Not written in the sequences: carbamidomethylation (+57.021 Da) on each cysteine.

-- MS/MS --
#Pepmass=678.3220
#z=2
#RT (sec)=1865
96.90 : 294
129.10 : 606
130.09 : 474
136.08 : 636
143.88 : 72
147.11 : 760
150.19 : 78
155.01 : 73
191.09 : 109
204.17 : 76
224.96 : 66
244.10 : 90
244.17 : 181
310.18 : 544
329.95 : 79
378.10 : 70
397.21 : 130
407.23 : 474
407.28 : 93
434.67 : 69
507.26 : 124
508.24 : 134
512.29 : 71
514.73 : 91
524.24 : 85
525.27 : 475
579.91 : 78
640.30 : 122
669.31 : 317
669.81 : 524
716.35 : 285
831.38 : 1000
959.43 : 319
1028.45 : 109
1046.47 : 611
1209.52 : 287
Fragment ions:
* 129.10 = y1-H2O
* 130.09 = y1-NH3
* 136.08 = imm(Y)
* 147.11 = y1
* 191.09 = a2
* 310.18 = y2
* 397.21 = y3
* 507.26 = y4-H2O
* 508.24 = y4-NH3
* 514.73 = b9-H2O 2+
* 525.27 = y4
* 640.30 = y5
* 669.31 = p-H2O 2+
* 669.81 = p-NH3 2+
* 716.35 = b6
* 831.38 = b7
* 959.43 = b8
* 1028.45 = b9-H2O
* 1046.47 = b9
* 1209.52 = b10
Peptide candidates:
1) SMRNNIDQSYK (confidence 99%)
Modified residues: none | Backbone bonds with an ion: 5 of 10 | Protein: Dehydrogenase/reductase SDR family member 7 (Dhrs7, Q9CXR1) | Residues: 253-263 | Order taken from the database: S1-I6

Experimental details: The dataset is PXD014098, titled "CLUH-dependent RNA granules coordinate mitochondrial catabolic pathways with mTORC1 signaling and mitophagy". The material is from Mus musculus. Conditions of this sample: material: primary hepatocytes; genotype: liver-specific Cluh knockout. Digestion of the proteins employed trypsin. Run on Q Exactive, fragmented with HCD.